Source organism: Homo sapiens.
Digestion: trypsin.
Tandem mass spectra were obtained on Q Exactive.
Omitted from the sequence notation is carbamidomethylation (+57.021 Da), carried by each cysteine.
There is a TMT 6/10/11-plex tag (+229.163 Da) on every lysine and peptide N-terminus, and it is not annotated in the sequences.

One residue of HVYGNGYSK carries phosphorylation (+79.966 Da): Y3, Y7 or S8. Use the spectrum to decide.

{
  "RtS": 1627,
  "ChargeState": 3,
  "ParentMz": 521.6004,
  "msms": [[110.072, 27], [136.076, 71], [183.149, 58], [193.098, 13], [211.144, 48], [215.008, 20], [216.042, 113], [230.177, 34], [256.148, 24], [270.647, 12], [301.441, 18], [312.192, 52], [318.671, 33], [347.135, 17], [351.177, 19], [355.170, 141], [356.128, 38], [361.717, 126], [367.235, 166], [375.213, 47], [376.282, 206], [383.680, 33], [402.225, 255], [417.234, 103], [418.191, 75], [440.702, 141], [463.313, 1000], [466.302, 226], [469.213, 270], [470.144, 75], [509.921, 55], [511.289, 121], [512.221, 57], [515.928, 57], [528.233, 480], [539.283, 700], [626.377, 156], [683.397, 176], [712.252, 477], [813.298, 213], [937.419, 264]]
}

Y3 accounts for b6++ at 469.213, y4 at 683.397 and b6 at 937.419, which Y7 cannot do. What is seen for y2 at 463.313, b6++ at 469.213 and b6 at 937.419 fits Y3 and does not fit S8. Answer: Y3 (HVY(ph)GNGYSK).

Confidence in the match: 99%
Fragment annotation: 376.282 y1, 463.313 y2, 626.377 y3, 683.397 y4, 367.235 b1, 466.302 b2, 355.170 b3++, 383.680 b4++, 440.702 b5++, 937.419 b6, 469.213 b6++, 515.928 prec-NH3+++, 110.072 imm(H), 136.076 imm(Y), 216.042 imm(Y(ph))